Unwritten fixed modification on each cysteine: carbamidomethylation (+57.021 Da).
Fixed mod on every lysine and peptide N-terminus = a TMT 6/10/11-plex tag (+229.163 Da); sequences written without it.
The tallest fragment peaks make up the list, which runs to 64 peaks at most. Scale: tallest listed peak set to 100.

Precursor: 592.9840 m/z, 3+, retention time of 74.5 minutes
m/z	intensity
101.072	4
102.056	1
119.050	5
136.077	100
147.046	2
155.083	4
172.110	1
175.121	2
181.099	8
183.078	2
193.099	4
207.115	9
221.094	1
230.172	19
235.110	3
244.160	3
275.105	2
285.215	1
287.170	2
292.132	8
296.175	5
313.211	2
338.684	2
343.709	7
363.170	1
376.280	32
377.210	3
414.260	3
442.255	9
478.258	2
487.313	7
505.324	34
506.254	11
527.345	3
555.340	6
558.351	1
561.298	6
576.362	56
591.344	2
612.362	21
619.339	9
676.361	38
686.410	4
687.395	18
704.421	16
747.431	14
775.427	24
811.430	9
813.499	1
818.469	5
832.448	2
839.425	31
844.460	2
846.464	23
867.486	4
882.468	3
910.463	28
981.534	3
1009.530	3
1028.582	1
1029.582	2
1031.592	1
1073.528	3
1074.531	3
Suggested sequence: M(+15.99)EIGYAYQAEK, 0.99
Chemical formula: C74[13C]8H127N15[15N]2O24S
Explained intensity: 87%
Protein's organism: Desulfitobacterium hafniense
Order not fixed by the main ion series: none
What each peak is: imm. Y 136.077; y3 576.362; b4 676.361; y2 505.324; y1 376.280; b5 839.425; b6 910.463; b5-CH4SO 775.427; b6-CH4SO 846.464; b4-CH4SO 612.362; whole tag 230.172; y4-NH3 687.395; y4 704.421; b2 506.254; b2-CH4SO 442.255; b3 619.339; a5 811.430; int(YA-CO) 207.115; int(YQ) 292.132; y4-H2O++ 343.709; y2-H2O 487.313; b3-CH4SO 555.340; y5 867.486; int(GY-CO) 193.099; imm. Q 101.072; y4-H2O 686.410; b7-CH4SO 1009.530; b1 377.210; a6 882.468; y2-H2O++ 244.160; int(YA) 235.110; b7 isotope 1074.531; b7 1073.528; a2 478.258; a3 591.344; int(AYQ) 363.170; imm. E 102.056; int(GY) 221.094; y3-H2O 558.351

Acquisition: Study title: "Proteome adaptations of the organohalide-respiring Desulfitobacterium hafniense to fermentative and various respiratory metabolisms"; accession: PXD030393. The material is from Desulfitobacterium hafniense DCB-2. Sample details: strain: DCB-2; material: cells; extract: OFF-Gel peptide fraction; fraction: 02. The enzyme used for digestion was trypsin. Which instrument and fragmentation? Orbitrap Fusion Lumos and HCD.